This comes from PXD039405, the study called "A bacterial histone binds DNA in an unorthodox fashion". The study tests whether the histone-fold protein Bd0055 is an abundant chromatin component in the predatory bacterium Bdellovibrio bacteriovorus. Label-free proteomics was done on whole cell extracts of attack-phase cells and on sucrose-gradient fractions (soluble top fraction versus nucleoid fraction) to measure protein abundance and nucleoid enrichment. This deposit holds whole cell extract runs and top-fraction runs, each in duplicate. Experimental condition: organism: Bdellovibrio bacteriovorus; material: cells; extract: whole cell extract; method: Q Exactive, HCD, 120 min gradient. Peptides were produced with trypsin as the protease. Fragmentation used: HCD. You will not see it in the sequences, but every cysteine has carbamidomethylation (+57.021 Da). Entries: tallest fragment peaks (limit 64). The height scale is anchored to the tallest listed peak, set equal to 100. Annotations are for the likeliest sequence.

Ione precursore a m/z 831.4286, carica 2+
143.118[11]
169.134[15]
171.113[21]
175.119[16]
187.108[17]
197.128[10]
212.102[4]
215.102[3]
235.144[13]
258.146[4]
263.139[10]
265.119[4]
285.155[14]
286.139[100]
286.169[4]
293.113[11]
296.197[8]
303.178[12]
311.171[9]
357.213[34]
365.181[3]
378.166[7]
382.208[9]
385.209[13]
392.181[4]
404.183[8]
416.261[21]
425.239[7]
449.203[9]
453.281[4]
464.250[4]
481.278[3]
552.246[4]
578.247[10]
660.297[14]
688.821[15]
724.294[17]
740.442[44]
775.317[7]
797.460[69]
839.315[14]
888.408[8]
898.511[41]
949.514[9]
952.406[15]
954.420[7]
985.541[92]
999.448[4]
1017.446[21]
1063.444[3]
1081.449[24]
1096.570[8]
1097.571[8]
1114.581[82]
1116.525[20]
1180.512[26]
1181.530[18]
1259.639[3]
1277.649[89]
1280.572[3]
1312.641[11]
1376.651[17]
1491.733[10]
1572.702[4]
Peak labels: 143.118 (a(2)), 171.113 (b(2)), 175.119 (y(1)), 187.108 (DV-28 internal), 212.102 (PN internal), 215.102 (DV internal), 235.144 (VY-28 internal), 258.146 (a(3)), 263.139 (VY internal), 265.119 (YE-28 internal), 286.139 (b(3)), 293.113 (YE internal), 303.178 (y(2)), 357.213 (a(4)), 378.166 (DVY internal), 385.209 (b(4)), 392.181 (VYE internal), 416.261 (y(3)), 449.203 (ADVY internal), 740.442 (y(6)), 797.460 (y(7)), 898.511 (y(8)), 985.541 (y(9)), 1096.570 (y(10)-18), 1097.571 (y(10)-18 iso1), 1114.581 (y(10)), 1259.639 (y(11)-18), 1277.649 (y(11)), 1491.733 (y(13))
Likeliest peptide: VADVYESTGPNIIQR (very high, 99%)
Modifications: none
Calculated mass: 1660.8420 Da
Mass error: +0.4 ppm
Backbone bonds with an ion: 11 of 14
Taxon: Bdellovibrio bacteriovorus
Precursor neutral mass: 1660.843 Da
Probably mixed in: VANPVVELDGDEM[+15.9949]TR [z=2] - 285.155 (b(3)), 382.208 (b(4)), 481.278 (b(5)), 552.246 (y(4)), 724.294 (y(6)), 839.315 (y(7)), 952.406 (y(8)), 1081.449 (y(9)), 1180.512 (y(10))